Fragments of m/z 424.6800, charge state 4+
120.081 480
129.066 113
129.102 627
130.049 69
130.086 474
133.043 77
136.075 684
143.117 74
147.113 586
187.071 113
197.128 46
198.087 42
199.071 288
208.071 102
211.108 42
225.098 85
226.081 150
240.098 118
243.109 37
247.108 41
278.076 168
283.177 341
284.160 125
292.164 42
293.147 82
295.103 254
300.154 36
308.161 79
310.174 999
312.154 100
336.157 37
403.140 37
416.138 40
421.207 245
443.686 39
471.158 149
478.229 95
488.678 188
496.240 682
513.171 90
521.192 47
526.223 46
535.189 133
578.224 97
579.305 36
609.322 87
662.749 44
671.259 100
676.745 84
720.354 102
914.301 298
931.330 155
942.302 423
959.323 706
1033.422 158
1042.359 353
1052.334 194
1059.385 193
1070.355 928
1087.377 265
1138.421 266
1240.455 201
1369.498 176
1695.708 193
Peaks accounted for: 147.113: y1 +K | 310.174: y2 +Y | 496.240: y4 +GE | 609.322: y5 +L | 526.223: y8(2+) +FE[+37.9469]Q | 243.109: b2 +QN | 403.140: b3 +C[+57.0215] | 959.323: b7 | 1087.377: b8 +Q | 129.102: y1-H2O | 130.086: y1-NH3 | 292.164: y2-H2O | 293.147: y2-NH3 | 421.207: y3-H2O | 211.108: y3-H2O(2+) | 478.229: y4-H2O | 720.354: y6-NH3 | 443.686: y7-H2O(2+) | 1033.422: y8-H2O | 225.098: b2-H2O | 226.081: b2-NH3 | 942.302: b7-NH3 | 1070.355: b8-NH3 | 1240.455: b10-NH3 | 1369.498: b11-NH3 | 931.330: a7 | 1059.385: a8 | 187.071: int. GE | 300.154: int. LGE | 120.081: immonium F | 133.043: immonium C(cam) | 136.075: immonium Y
Rank 1: QNC[+57.0215]ELFEQLGEYK with a calcium ion in place of two protons (+37.947 Da) (unlocalised) (confidence 0.90)
Taxon: Homo sapiens; Observed mass: 1694.691 Da

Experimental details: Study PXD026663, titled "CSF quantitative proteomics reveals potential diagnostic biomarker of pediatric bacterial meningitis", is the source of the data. The biological material was derived from Homo sapiens. Experimental condition: material: cerebrospinal fluid. Digestion of the proteins employed trypsin. MS instrument: Q Exactive. Multiply charged fragments may be listed at their singly charged m/z, since the data were charge-deconvoluted.